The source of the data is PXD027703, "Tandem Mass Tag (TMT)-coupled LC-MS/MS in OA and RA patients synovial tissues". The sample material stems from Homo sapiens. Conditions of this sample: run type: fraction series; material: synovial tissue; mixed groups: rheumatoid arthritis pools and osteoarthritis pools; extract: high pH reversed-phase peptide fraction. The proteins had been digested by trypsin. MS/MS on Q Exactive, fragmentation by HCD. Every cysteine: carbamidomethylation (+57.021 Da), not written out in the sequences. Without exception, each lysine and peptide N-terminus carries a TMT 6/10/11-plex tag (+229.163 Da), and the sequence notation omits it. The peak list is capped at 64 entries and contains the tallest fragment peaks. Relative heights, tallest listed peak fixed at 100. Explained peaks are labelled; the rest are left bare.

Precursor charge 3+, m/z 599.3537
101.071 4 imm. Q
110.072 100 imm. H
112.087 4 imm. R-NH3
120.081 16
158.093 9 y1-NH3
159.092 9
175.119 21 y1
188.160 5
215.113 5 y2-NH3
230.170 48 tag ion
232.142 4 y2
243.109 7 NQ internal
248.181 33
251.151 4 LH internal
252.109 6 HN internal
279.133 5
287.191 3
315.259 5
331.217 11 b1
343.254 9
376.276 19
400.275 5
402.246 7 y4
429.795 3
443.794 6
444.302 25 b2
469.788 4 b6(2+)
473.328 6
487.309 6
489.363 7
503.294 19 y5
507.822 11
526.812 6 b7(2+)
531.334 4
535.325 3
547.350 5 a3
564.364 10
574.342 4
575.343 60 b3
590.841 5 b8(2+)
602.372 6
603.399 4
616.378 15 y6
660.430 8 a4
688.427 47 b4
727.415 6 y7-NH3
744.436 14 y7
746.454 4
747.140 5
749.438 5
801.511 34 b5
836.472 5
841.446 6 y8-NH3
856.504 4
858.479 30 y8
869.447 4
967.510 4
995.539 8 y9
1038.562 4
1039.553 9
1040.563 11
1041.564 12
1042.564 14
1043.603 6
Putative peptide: TLMILHNQITGIGR (0.99)
Chemical formula: C76[13C]4H139N22[15N]O21S; Calculated monoisotopic mass: 1795.0341 Da; Precursor error: +2.9 ppm; Backbone bonds with an ion: 12 of 13; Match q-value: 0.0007; Measured neutral mass: 1795.039 Da; Residues whose order the peaks leave open: G11-I12